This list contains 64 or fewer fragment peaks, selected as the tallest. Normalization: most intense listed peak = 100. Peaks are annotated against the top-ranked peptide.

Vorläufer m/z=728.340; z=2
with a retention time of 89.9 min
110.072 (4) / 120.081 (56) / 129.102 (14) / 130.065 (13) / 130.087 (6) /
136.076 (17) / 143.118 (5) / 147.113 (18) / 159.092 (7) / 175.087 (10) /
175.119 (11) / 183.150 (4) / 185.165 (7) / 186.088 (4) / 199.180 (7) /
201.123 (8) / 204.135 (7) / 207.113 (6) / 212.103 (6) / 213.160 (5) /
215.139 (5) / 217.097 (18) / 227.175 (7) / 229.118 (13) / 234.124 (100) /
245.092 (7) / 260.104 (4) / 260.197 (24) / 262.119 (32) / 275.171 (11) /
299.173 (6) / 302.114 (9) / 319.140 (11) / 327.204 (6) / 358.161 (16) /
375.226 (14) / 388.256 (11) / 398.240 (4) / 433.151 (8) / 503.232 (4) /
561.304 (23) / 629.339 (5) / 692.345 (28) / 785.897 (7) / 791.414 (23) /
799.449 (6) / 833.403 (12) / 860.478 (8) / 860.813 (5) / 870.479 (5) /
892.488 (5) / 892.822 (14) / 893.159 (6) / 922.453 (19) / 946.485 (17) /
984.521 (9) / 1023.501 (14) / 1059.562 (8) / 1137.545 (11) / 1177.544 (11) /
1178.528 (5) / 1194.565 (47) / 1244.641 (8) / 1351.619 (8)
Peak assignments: 147.113 = y1; 260.197 = y2; 375.226 = y3; 561.304 = y4; 692.345 = y5; 791.414 = y6; 922.453 = y7; 1023.501 = y8; 1137.545 = y9; 1194.565 = y10; 262.119 = b2; 319.140 = b3; 129.102 = y1-H2O; 130.087 = y1-NH3; 1177.544 = y10-NH3; 245.092 = b2-NH3; 302.114 = b3-NH3; 234.124 = a2; 201.123 = DL-CO internal; 229.118 = DL internal; 433.151 = MWD internal; 120.081 = imm. F; 159.092 = imm. W
Best hit: NFGNTMVMWDLK
Certainty: secure
Bonds covered: 10 of 11; Observed mass: 1454.665 Da; Stretches of unproven order: N1-F2

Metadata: This one is from Methylocystis hydrogenophila. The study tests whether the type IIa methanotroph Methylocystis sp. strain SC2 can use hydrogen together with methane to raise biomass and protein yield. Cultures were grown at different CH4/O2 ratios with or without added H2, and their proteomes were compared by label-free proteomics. Conditions of this sample: strain: SC2; material: cells. Proteolysis: trypsin. The instrument was Q Exactive.